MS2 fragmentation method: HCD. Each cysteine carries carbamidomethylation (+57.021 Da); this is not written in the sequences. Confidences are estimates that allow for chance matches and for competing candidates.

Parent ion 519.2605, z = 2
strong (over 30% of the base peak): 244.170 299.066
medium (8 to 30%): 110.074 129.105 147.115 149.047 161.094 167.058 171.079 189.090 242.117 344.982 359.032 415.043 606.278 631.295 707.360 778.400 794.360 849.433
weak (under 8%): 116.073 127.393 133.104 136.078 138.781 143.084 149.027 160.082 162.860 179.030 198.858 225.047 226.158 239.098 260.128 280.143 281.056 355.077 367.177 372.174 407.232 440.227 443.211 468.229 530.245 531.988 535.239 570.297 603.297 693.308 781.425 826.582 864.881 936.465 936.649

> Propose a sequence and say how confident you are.
1. TSAAHYYPK: firm, 99%

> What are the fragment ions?
110.074 H immonium, 129.105 y1-H2O, 136.078 Y immonium, 143.084 internal AA, 147.115 y1, 161.094 a2, 171.079 b2-H2O, 189.090 b2, 226.158 y2-H2O, 242.117 b3-H2O, 244.170 y2, 260.128 b3, 280.143 internal AAH, 367.177 internal SAAH, 372.174 internal AHY, 407.232 y3, 443.211 internal AAHY, 468.229 b5, 535.239 internal AHYY, 570.297 y4, 603.297 a6, 631.295 b6, 707.360 y5, 778.400 y6, 794.360 b7, 849.433 y7, 936.465 y8